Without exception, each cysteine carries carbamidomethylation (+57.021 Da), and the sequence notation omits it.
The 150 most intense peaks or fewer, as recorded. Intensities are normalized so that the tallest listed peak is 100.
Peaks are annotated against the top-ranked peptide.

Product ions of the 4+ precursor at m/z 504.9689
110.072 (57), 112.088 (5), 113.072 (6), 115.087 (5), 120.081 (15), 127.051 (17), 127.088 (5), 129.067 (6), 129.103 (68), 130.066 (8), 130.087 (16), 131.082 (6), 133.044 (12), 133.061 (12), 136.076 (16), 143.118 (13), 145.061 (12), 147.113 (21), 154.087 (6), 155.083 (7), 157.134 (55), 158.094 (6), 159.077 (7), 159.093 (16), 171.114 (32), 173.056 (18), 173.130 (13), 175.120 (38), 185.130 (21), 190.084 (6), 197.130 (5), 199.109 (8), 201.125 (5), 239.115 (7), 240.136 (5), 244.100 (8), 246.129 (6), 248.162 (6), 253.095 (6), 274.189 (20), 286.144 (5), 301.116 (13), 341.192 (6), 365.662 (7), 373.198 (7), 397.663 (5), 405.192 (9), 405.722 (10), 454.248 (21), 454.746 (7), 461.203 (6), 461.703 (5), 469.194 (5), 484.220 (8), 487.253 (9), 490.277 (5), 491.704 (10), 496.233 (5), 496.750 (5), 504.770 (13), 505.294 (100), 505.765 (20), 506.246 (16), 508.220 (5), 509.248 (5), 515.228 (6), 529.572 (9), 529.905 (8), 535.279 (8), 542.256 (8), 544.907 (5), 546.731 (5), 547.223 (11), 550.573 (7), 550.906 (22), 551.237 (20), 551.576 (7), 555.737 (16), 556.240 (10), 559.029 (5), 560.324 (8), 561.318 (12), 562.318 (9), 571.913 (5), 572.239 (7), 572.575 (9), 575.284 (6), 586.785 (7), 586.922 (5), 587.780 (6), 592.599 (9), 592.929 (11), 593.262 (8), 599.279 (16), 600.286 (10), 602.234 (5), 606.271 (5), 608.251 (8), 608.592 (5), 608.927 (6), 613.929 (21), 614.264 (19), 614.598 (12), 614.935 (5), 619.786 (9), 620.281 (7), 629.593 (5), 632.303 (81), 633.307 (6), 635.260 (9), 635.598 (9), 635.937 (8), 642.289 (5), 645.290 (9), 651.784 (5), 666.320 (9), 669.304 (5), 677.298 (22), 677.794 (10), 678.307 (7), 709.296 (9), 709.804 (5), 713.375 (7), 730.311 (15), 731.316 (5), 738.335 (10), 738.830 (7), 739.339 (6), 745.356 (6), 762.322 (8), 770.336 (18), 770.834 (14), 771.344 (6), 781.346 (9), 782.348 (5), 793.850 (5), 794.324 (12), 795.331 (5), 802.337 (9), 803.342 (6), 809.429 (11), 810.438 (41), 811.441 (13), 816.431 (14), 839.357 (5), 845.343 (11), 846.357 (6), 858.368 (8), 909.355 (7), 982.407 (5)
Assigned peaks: 110.07 -> H immonium; 112.09 -> R-NH3 immonium; 143.12 -> a2+; 158.09 -> y1-NH3+; 159.09 -> W immonium; 171.11 -> b2+; 175.12 -> y1+; 286.14 -> b3+; 365.66 -> y6-CH4SO++; 397.66 -> y6++; 619.79 -> y10-CH4SO++; 635.26 -> y15+++; 635.60 -> y15+++ 13C; 635.94 -> y15+++ 13C2; 651.78 -> y10++; 677.30 -> y11-CH4SO++; 677.79 -> y11-CH4SO++ 13C; 709.30 -> y11++; 770.34 -> y12-CH4SO++; 770.83 -> y12-CH4SO++ 13C; 794.32 -> y6+; 795.33 -> y6+ 13C; 802.34 -> y12++; 845.34 -> y7-CH4SO+; 909.36 -> y7+; 982.41 -> y8-CH4SO+
Best match: IGDQWDKQHDM(ox)GHM(ox)MR
ID confidence: 0.40
Alternatives: IGDQWDKQHDM(ox)GHMM(ox)R (prob. 0.35); IGDQWDKQHDMGHM(ox)M(ox)R (prob. 0.20)
Positional isomers that this scan does not fully resolve.
Protein match: Fibronectin (FN1, P02751)
Location: 480-495
Taxon: Homo sapiens

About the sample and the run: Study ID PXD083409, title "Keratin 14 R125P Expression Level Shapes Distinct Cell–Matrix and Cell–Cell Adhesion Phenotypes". Organism: Homo sapiens. Sample conditions: material: integrin adhesion complexes from keratinocytes; time: 72 h culture; extract: DTBP-crosslinked integrin adhesion complex isolation, in-gel trypsin digestion. Digestion of the proteins employed trypsin. Data acquired on Q Exactive HF.